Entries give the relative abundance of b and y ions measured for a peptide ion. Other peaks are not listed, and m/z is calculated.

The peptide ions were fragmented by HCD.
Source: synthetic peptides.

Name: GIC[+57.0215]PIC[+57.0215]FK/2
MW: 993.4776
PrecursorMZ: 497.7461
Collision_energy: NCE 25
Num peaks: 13
147.113 1 y1+
171.113 15 b2+
294.181 3 y2+
331.143 24 b3+
332.678 2 y5++
412.693 100 y6++
454.212 11 y3+
469.235 1 y7++
541.280 1 b5+
567.296 6 y4+
664.349 93 y5+
824.379 57 y6+
848.379 1 b7+

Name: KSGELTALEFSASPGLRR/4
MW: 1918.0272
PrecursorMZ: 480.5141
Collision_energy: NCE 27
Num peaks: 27
175.119 2 y1+
216.134 1 b2+
258.145 1 b5++
281.831 1 y8+++
299.693 3 y5++
308.669 1 b6++
330.854 7 y9+++
343.209 7 y6++
344.187 2 b7++
378.727 17 y7++
400.729 2 b8++
402.198 2 b4+
411.563 2 y11+++
422.243 51 y8++
465.251 2 b9++
495.778 100 y9++
515.282 6 b5+
538.785 1 b10++
560.299 73 y10++
616.330 7 b6+
616.841 18 y11++
652.359 8 y12++
687.367 37 b7+
702.883 2 y13++
759.425 1 y14++
800.451 13 b8+
929.494 6 b9+

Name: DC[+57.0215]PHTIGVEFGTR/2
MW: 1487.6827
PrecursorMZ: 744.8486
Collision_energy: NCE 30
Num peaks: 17
175.119 15 y1+
276.065 29 b2+
383.198 5 y7++
480.257 19 y4+
510.177 22 b4+
558.793 35 y10++
607.320 90 y11++
609.299 15 y5+
611.224 20 b5+
687.335 18 y12++
708.367 10 y6+
724.308 7 b6+
765.389 74 y7+
878.473 67 y8+
979.521 100 y9+
1116.580 22 y10+
1213.632 31 y11+

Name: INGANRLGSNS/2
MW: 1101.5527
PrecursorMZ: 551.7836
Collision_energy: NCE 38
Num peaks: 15
106.050 8 y1+
220.093 8 y2+
228.134 19 b2+
285.156 14 b3+
307.125 1 y3+
477.230 3 y5+
626.337 9 b6+
633.331 6 y6+
739.421 2 b7+
747.374 29 y7+
796.442 4 b8+
818.411 14 y8+
875.433 100 y9+
883.474 5 b9+
989.476 79 y10+